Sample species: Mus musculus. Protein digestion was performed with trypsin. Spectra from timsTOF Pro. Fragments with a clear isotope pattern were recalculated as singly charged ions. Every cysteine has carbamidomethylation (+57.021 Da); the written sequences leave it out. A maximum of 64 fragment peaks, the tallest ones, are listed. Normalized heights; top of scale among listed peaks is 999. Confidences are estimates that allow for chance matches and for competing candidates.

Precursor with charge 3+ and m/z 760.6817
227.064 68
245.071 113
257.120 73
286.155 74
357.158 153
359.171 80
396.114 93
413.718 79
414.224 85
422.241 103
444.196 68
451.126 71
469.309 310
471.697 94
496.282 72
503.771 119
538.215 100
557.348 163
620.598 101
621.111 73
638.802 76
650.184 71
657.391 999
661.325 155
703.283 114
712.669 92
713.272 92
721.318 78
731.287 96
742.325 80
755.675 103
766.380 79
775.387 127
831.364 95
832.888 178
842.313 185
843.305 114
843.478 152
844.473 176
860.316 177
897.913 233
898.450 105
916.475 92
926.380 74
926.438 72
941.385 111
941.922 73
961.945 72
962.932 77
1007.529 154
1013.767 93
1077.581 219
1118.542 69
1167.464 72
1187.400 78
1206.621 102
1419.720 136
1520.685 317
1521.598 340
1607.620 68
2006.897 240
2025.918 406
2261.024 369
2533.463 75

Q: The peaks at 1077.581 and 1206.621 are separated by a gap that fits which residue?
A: Gap 129.040: glutamate (E), residue mass 129.043.

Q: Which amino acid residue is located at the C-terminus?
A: Lysine, i.e. K.

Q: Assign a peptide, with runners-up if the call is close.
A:
* QQTEEDEVDEAYWTSPKPK (very strong)

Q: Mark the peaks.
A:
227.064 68 none
245.071 113 none
257.120 73 b2
286.155 74 none
357.158 153 none
359.171 80 none
396.114 93 none
413.718 79 y7-NH3++
414.224 85 none
422.241 103 y7++
444.196 68 none
451.126 71 none
469.309 310 y4
471.697 94 none
496.282 72 none
503.771 119 y8++
538.215 100 none
557.348 163 none
620.598 101 none
621.111 73 none
638.802 76 none
650.184 71 none
657.391 999 y6
661.325 155 y11++
703.283 114 none
712.669 92 none
713.272 92 b6-H2O
721.318 78 none
731.287 96 b6
742.325 80 none
755.675 103 none
766.380 79 y13-H2O++
775.387 127 y13++
831.364 95 none
832.888 178 y14++
842.313 185 b7-H2O
843.305 114 b7-NH3
843.478 152 y7
844.473 176 none
860.316 177 b7
897.913 233 none
898.450 105 none
916.475 92 none
926.380 74 none
926.438 72 none
941.385 111 b8-H2O
941.922 73 none
961.945 72 y16++
962.932 77 none
1007.529 154 none
1013.767 93 none
1077.581 219 y9
1118.542 69 none
1167.464 72 none
1187.400 78 none
1206.621 102 y10
1419.720 136 none
1520.685 317 none
1521.598 340 none
1607.620 68 none
2006.897 240 y17-NH3
2025.918 406 none
2261.024 369 none
2533.463 75 none

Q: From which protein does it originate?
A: Isoform 2 of Cytosolic 5'-nucleotidase 1B (Nt5c1b, Q91YE9-2), residues 230 to 248.

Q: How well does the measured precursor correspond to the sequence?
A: Theoretical m/z 760.6816; mass error +0.1 ppm.

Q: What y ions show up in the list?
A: y4, y6, y7, y8, y9, y10, y11, y13, y14 and y16.

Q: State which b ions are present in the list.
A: b2, b6 and b7.